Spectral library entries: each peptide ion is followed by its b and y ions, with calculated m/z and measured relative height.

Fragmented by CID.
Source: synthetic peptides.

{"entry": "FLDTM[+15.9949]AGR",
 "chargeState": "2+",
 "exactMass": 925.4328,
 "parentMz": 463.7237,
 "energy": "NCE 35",
 "peakList": [[232.140, 20, "y(2)"], [261.160, 280, "b(2)"], [303.178, 80, "y(3)"], [333.647, 10, "y(6)^2"], [376.187, 90, "b(3)"], [390.189, 30, "y(7)^2"], [450.213, 50, "y(4)"], [477.234, 20, "b(4)"], [551.261, 110, "y(5)"], [624.270, 40, "b(5)"], [666.288, 1000, "y(6)"], [695.307, 20, "b(6)"], [752.328, 10, "b(7)"], [779.372, 40, "y(7)"]]}

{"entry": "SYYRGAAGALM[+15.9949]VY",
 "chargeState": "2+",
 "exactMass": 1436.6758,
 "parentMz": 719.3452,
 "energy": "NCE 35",
 "peakList": [[281.150, 60, "y(2)"], [428.185, 100, "y(3)"], [505.756, 20, "b(10)^2"], [541.269, 110, "y(4)"], [570.267, 140, "b(4)"], [579.274, 560, "b(11)^2"], [594.298, 60, "y(11)^2"], [612.306, 30, "y(5)"], [627.289, 30, "b(5)"], [628.808, 1000, "b(12)^2"], [669.328, 120, "y(6)"], [675.829, 60, "y(12)^2"], [698.326, 150, "b(6)"], [740.365, 60, "y(7)"], [769.363, 150, "b(7)"], [811.402, 10, "y(8)"], [826.384, 40, "b(8)"], [868.423, 30, "y(9)"], [897.421, 220, "b(9)"], [1010.505, 190, "b(10)"], [1024.524, 20, "y(10)"], [1157.541, 230, "b(11)"], [1187.588, 20, "y(11)"], [1256.609, 20, "b(12)"]]}

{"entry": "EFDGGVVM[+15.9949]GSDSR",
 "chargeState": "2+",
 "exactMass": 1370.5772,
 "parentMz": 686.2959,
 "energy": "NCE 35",
 "peakList": [[262.151, 120, "y(2)"], [277.118, 20, "b(2)"], [334.637, 20, "y(6)^2"], [377.178, 70, "y(3)"], [384.171, 20, "y(7)^2"], [392.145, 20, "b(3)"], [433.705, 20, "y(8)^2"], [462.216, 20, "y(9)^2"], [464.210, 50, "y(4)"], [490.727, 50, "y(10)^2"], [506.188, 30, "b(5)"], [521.231, 560, "y(5)"], [548.240, 90, "y(11)^2"], [605.257, 190, "b(6)"], [621.775, 30, "y(12)^2"], [668.267, 930, "y(6)"], [704.325, 90, "b(7)"], [767.335, 1000, "y(7)"], [851.360, 110, "b(8)"], [866.404, 140, "y(8)"], [908.382, 30, "b(9)"], [923.425, 100, "y(9)"], [980.447, 150, "y(10)"], [995.414, 30, "b(10)"], [1095.474, 140, "y(11)"], [1110.441, 110, "b(11)"], [1197.473, 40, "b(12)"]]}

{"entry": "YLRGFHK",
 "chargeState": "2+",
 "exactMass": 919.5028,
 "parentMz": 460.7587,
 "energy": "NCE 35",
 "peakList": [[147.113, 90, "y(1)"], [284.172, 30, "y(2)"], [379.227, 30, "y(6)^2"], [387.706, 400, "b(6)^2"], [431.240, 20, "y(3)"], [433.256, 210, "b(3)"], [488.262, 30, "y(4)"], [637.346, 140, "b(5)"], [644.363, 30, "y(5)"], [757.447, 20, "y(6)"], [774.405, 1000, "b(6)"]]}

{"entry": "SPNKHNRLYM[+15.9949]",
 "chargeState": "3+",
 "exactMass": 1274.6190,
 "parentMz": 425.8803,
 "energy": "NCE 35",
 "peakList": [[166.053, 359, "y(1)"], [185.092, 128, "b(2)"], [282.648, 77, "b(5)^2"], [299.655, 26, "y(4)^2"], [329.117, 180, "y(2)"], [339.670, 64, "b(6)^2"], [356.676, 38, "y(5)^2"], [417.720, 603, "b(7)^2"], [442.201, 38, "y(3)"], [474.262, 256, "b(8)^2"], [489.253, 141, "y(7)^2"], [546.274, 910, "y(8)^2"], [555.794, 1000, "b(9)^2"], [564.289, 154, "b(5)"], [594.801, 359, "y(9)^2"], [598.302, 64, "y(4)"], [712.345, 115, "y(5)"], [849.404, 51, "y(6)"]]}